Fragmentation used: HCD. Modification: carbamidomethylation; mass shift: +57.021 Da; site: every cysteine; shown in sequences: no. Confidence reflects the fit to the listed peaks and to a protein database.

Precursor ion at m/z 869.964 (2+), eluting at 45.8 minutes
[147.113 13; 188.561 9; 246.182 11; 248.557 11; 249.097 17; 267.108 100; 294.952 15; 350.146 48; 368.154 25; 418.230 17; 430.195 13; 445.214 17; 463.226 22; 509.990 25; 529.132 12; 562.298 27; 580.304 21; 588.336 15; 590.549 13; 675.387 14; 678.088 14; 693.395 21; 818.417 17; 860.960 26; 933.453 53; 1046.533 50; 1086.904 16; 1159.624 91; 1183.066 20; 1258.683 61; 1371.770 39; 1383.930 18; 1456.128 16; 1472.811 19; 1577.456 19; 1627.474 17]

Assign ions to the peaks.
147.11 y1 +K, 246.18 y2 +V, 418.23 y4 +GD, 588.34 y6 +GL, 818.42 y8 +TE, 933.45 y9 +D, 1046.53 y10 +L, 1159.62 y11 +L, 1258.68 y12 +V, 1371.77 y13 +L, 1472.81 y14 +T, 267.11 b2 +EH, 368.15 b3 +T, 580.30 b5 +LV, 693.40 b6 +L, 249.10 b2-H2O, 350.15 b3-H2O, 463.23 b4-H2O, 562.30 b5-H2O, 675.39 b6-H2O, 860.96 precursor-H2O²⁺

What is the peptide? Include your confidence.
- EHTLVLLDTEGLGDVK | 0.99

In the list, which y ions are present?
y1, y2, y4, y6, y8, y9, y10, y11, y12, y13 and y14.